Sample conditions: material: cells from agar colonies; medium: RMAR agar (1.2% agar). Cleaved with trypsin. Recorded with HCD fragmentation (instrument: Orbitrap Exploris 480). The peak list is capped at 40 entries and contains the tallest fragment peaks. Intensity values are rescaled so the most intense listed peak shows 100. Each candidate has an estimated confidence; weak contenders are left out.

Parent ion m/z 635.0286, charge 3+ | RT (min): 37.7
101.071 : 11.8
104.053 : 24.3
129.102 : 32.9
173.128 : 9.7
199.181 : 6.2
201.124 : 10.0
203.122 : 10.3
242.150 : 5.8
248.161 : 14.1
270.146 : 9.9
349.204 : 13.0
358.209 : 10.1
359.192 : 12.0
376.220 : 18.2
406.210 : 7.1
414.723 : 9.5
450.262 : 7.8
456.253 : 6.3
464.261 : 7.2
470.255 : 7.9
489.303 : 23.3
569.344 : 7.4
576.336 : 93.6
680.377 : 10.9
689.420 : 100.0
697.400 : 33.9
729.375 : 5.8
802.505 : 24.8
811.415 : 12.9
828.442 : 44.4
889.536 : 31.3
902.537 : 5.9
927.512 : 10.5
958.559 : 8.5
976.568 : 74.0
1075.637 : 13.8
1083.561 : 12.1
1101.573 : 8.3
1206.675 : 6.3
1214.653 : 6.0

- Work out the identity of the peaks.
    248.161 y2
  376.220 y3
  489.303 y4
  576.336 y5
  689.420 y6
  802.505 y7
  889.536 y8
  976.568 y9
  1075.637 y10
  1206.675 y11
  456.253 b4
  569.344 b5
  697.400 b6
  349.204 b6^2
  828.442 b7
  414.723 b7^2
  927.512 b8
  464.261 b8^2
  1101.573 b10
  1214.653 b11
  129.102 y1-18
  358.209 y3-18
  359.192 y3-17
  958.559 y9-18
  680.377 b6-17
  811.415 b7-17
  406.210 b7-17^2
  1083.561 b10-18
  173.128 internal SL-28
  201.124 internal SL
  242.150 internal LQ
  101.071 immonium Q
  104.053 immonium M

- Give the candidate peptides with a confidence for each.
  VKNNLQMVSSLLSLQTK
ID confidence: 99%

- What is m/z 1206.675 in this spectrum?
  m/z 1206.675 represents y11, namely the last 11 residues (MVSSLLSLQTK), charge 1+.

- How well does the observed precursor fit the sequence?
  Theoretical m/z 635.0276; mass error +1.6 ppm.